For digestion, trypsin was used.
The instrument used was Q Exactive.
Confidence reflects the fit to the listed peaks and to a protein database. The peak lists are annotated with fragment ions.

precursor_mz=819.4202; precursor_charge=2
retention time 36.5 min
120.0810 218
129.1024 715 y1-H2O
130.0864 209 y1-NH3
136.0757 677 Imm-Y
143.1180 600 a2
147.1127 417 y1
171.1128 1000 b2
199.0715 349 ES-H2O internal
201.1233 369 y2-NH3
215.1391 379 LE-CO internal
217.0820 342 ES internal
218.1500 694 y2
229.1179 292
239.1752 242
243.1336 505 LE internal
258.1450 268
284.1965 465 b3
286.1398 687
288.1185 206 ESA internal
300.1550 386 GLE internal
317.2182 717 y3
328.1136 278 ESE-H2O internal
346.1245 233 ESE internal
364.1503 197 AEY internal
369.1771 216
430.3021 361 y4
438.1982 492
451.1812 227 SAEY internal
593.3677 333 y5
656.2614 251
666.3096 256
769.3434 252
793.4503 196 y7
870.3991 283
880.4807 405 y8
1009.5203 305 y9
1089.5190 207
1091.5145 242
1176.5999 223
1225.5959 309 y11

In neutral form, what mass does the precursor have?
1636.826 Da; that is (m/z − 1.00728) times 2.

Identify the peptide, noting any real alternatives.
LGLESEESAEYIVAK [firm, 99%]